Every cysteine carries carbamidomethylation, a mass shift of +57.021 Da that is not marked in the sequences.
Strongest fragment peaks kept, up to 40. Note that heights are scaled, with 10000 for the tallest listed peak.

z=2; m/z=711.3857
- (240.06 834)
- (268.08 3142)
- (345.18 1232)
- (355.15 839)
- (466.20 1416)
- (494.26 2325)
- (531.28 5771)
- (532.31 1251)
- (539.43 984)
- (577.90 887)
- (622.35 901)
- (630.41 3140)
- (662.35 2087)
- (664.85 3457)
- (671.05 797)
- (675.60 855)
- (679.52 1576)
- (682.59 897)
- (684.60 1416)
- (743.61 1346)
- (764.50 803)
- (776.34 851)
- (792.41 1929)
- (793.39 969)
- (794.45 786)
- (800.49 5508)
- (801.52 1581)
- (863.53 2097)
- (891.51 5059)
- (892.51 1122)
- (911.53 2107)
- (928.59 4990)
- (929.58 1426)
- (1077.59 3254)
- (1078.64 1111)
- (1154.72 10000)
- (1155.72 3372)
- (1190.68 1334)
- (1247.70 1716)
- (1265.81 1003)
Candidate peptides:
#1 (pyro)-QRPEQGLVWIGR (99%)
Theoretical neutral mass: 1420.7575 Da; Precursor mass error: -0.5 ppm; Matched intensity: 85%; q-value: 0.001; Protein: Ig-like domain-containing protein (A0ABK0LAC7); Residues: 39-50
Fragment ions: y3 +IGR 345.18, y4 +W 531.28, y5 +V 630.41, y6 +L 743.61, y7 +G 800.49, y8 +Q 928.59, y10 +PE 1154.72, y10++ 577.90, b2 +(pyro)-QR 268.08, b4 +PE 494.26, b5 +Q 622.35, b7 +GL 792.41, b8 +V 891.51, b9 +W 1077.59, b9++ 539.43, b10 +I 1190.68, b11 +G 1247.70, y8-NH3 911.53, b6-NH3 662.35, a2 240.06, a4 466.20, a8 863.53, y4 isotope 532.31, b7 isotope 793.39, y7 isotope 801.52, b8 isotope 892.51, y8 isotope 929.58, b9 isotope 1078.64, y10 isotope 1155.72

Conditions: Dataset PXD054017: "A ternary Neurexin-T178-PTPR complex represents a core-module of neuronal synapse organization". Species listed for the study: Mus musculus and Rattus norvegicus. The sample: material: brain membrane fraction; treatment: affinity purification with anti-NLGN3; method: Orbitrap Elite, CID top10. Proteins were subjected to digestion with trypsin. Fragmentation: CID. Expect fragment mass errors of up to 0.5 m/z.